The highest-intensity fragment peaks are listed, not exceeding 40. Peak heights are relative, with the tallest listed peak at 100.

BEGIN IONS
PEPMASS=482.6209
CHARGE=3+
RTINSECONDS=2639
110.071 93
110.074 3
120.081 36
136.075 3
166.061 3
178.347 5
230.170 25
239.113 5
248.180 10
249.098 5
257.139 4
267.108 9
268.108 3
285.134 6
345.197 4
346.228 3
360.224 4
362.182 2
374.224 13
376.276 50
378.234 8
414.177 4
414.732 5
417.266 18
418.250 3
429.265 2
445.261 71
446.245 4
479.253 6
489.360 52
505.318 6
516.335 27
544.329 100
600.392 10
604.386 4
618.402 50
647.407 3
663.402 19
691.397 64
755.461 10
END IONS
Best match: [TMT6plex]-GSAVFHEIK[TMT6plex]
Match confidence: almost certain, 99%
Other candidates: none close
Chemical formula: C61[13C]8H110N14[15N]2O17
Precursor mass error: -2.4 ppm
Bonds covered: 7 of 8
Assigned peaks: {"b4+": 544.329, "imm. H": 110.071, "b3+": 445.261, "b5+": 691.397, "y2+": 489.360, "y1+": 376.276, "y3+": 618.402, "imm. F": 120.081, "a4+": 516.335, "tag ion": 230.170, "a5+": 663.402, "a3+": 417.266, "b2+": 374.224, "y4+": 755.461, "y3-H2O+": 600.392, "int(HE)": 267.108, "y4++": 378.234, "int(FH)": 285.134, "b7++": 479.253, "int(HE-CO)": 239.113, "int(HE-H2O)": 249.098, "b6++": 414.732, "int(FH-CO)": 257.139, "int(FHE)": 414.177, "a2+": 346.228}

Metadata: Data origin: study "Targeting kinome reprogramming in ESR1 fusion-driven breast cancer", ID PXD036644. Species in the dataset: Homo sapiens and Mus musculus. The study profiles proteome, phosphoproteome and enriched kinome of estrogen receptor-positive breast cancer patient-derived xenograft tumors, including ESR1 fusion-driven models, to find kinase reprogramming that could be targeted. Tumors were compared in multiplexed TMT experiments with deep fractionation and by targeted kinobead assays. Cryo-pulverized tumors lysed in 8M urea, LysC/trypsin digested, TMT11 labelled, high-pH RP fractionated (96 to 25 fractions); Fe-NTA phosphopeptide enrichment; Easy-nLC 1200 with Orbitrap Fusion Lumos, HCD. Conditions of this sample: material: patient-derived xenograft tumor; clinical group: ER-positive breast cancer; fraction: 05. The digesting enzyme was trypsin. Dissociation method: HCD.